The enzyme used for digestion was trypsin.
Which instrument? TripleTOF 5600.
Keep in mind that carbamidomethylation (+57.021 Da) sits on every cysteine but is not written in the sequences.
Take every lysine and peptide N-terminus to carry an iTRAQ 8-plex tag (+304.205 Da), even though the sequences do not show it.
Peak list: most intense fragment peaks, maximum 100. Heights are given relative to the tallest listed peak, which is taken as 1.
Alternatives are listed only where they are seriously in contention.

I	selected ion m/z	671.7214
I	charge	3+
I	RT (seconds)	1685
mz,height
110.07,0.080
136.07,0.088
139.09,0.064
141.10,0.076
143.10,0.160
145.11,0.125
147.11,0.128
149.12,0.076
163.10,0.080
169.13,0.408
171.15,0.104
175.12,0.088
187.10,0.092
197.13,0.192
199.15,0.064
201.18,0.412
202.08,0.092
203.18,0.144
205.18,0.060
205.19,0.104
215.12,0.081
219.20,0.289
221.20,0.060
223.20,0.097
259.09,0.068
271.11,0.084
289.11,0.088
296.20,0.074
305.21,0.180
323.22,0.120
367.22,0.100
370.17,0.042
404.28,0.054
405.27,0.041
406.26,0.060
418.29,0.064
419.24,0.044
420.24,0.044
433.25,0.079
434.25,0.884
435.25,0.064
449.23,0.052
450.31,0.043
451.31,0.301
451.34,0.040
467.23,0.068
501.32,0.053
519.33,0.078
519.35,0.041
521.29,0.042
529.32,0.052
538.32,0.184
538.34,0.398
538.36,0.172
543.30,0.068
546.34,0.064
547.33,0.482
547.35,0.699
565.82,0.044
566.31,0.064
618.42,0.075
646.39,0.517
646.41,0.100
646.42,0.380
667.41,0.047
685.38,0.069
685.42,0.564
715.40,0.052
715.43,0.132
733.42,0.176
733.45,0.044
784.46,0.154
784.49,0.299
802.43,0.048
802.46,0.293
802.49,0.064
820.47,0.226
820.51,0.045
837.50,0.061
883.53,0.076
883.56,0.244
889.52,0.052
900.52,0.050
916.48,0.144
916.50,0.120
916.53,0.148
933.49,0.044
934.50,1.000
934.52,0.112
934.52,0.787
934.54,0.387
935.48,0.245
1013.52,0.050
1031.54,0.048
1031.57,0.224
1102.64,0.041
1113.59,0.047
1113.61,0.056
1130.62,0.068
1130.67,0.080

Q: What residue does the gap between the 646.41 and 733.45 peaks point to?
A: The separation is 87.04, consistent with serine (S) at residue mass 87.03.

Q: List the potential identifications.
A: EIVSSNPVVVFSK (almost certain)

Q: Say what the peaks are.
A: [(289.11, "int SSN"), (305.21, "cleaved tag"), (406.26, "a1"), (434.25, "b1"), (451.31, "y1"), (519.35, "a2"), (529.32, "b2-H2O"), (538.34, "y2"), (547.35, "b2"), (618.42, "a3"), (646.41, "b3"), (667.41, "y3-H2O"), (685.42, "y3"), (715.43, "b4-H2O"), (733.45, "b4"), (784.49, "y4"), (802.46, "b5-H2O"), (820.47, "b5"), (883.56, "y5"), (916.50, "b6-H2O"), (934.52, "b6"), (1031.57, "b7"), (1102.64, "a8"), (1113.61, "b8-NH3"), (1130.62, "b8")]

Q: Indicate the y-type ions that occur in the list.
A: y1, y2, y3, y4 and y5.

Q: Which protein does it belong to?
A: Glutaredoxin (Ahy_A06g029944, A0A445CUP0), residues 8 to 20.